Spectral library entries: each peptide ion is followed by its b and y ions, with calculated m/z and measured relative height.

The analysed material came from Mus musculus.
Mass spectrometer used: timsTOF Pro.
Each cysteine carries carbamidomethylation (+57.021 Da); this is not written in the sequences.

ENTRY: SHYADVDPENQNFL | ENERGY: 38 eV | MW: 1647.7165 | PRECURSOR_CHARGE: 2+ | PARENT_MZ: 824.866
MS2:
388.162 [79.2] <b3>;
459.199 [24.0] <b4>;
521.272 [24.7] <y4>;
574.226 [30.5] <b5>;
635.315 [52.0] <y5>;
673.294 [69.5] <b6>;
788.321 [100.0] <b7>;
861.410 [79.9] <y7>;
885.374 [7.1] <b8>;
976.437 [21.4] <y8>;
1014.416 [26.0] <b9>

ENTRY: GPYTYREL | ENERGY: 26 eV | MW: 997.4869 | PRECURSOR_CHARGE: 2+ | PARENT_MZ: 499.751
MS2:
318.145 [20.5] <b3>;
417.246 [14.6] <y3>;
419.193 [19.9] <b4>;
580.309 [40.7] <y4>;
582.256 [12.7] <b5>;
681.357 [100.0] <y5>;
738.357 [8.4] <b6>;
844.420 [77.3] <y6>;
867.400 [7.3] <b7>;
941.473 [8.1] <y7>

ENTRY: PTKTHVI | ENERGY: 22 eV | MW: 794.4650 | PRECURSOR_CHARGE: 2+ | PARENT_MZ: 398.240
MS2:
327.203 [11.1] <b3>;
368.229 [31.2] <y3>;
428.250 [35.2] <b4>;
469.277 [19.4] <y4>;
565.309 [79.8] <b5>;
597.372 [54.2] <y5>;
664.378 [19.4] <b6>;
698.420 [100.0] <y6>